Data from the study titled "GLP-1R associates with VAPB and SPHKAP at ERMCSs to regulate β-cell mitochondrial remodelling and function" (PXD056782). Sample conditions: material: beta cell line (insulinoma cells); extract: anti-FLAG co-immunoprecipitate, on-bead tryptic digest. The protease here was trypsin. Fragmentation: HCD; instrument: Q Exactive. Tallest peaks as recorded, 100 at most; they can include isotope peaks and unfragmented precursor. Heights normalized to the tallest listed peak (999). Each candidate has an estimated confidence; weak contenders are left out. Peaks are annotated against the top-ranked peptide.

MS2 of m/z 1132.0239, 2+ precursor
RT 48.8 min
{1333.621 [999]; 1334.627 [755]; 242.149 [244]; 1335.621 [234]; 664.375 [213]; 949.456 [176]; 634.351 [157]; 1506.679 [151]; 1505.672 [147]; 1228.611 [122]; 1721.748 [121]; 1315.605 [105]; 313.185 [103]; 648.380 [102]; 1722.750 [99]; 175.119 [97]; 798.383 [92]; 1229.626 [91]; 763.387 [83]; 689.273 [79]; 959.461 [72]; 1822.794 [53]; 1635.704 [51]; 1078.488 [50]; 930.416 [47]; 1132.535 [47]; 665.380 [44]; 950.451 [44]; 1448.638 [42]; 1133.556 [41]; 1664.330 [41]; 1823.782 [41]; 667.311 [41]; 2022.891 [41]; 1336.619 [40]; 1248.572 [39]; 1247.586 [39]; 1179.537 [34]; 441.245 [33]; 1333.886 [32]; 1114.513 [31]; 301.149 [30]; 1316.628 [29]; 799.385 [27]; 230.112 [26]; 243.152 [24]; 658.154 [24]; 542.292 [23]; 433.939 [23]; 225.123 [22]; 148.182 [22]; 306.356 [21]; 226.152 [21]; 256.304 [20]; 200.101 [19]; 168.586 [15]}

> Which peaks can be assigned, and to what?
175.119 -> y1 +R, 634.351 -> y6, 763.387 -> y7 +E, 949.456 -> y9 +GE, 1078.488 -> y10 +E, 1179.537 -> y11 +T, 1333.621 -> y13 +PG, 667.311 -> y13^2, 1448.638 -> y14 +D, 1505.672 -> y15 +G, 1721.748 -> y17 +SE, 1822.794 -> y18 +T, 242.149 -> b2 +LQ, 313.185 -> b3 +A, 441.245 -> b4 +Q, 542.292 -> b5 +T, 930.416 -> b9, 1315.605 -> y13-H2O, 225.123 -> b2-NH3, 200.101 -> QA internal, 230.112 -> QT internal, 301.149 -> AQT internal, 243.152 -> b2 13C, 1334.627 -> y13 13C, 1335.621 -> y13 13C2, 1336.619 -> y13 13C3, 1506.679 -> y15 13C, 1722.750 -> y17 13C, 1823.782 -> y18 13C

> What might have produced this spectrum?
LQAQTSEGDPGTEGEEGTTTVR, probability 0.99

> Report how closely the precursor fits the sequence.
The theoretical value, m/z 1132.0197, yields a relative error of +3.7 ppm.

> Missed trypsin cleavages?
Missed cleavages: none.

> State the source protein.
RNA methyltransferase (Mepce, G3V656), residues 468 to 489.